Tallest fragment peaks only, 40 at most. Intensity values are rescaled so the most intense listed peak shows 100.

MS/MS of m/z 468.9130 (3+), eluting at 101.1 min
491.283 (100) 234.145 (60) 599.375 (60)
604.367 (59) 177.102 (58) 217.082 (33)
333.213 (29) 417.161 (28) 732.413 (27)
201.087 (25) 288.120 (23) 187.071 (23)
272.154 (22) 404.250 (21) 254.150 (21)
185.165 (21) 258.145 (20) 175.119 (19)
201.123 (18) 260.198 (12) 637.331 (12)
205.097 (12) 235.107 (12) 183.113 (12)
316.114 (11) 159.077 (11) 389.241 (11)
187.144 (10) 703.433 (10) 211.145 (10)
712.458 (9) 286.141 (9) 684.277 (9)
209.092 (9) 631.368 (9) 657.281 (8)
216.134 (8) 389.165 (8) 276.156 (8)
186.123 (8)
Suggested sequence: TDAEVGEVLSAVSK
P(correct): 99%
PTMs: none; Theoretical neutral mass: 1403.7144 Da; Matched intensity: 59%; Backbone bonds with an ion: 9 of 13; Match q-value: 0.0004; From protein: Uncharacterized protein (THAPSDRAFT_10417, B8LCK9); Position in protein: 90-103; Stretches of unproven order: T1-D2, V5-E7, S13-K14
Matched peaks: 159.077 -> internal SA, 183.113 -> internal LS-18, 187.071 -> internal DA, 201.087 -> internal AE, 201.123 -> internal LS, 216.134 -> y2-18, 217.082 -> b2, 234.145 -> y2, 258.145 -> internal SAV, 286.141 -> internal EVG, 288.120 -> b3, 316.114 -> internal DAE, 333.213 -> y3, 389.165 -> a4, 404.250 -> y4, 417.161 -> b4, 491.283 -> y5, 604.367 -> y6, 684.277 -> b7-18, 703.433 -> y7

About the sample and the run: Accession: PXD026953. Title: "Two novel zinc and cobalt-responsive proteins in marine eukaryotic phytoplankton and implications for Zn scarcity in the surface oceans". Proteolysis was carried out with trypsin. The instrument used was Q Exactive.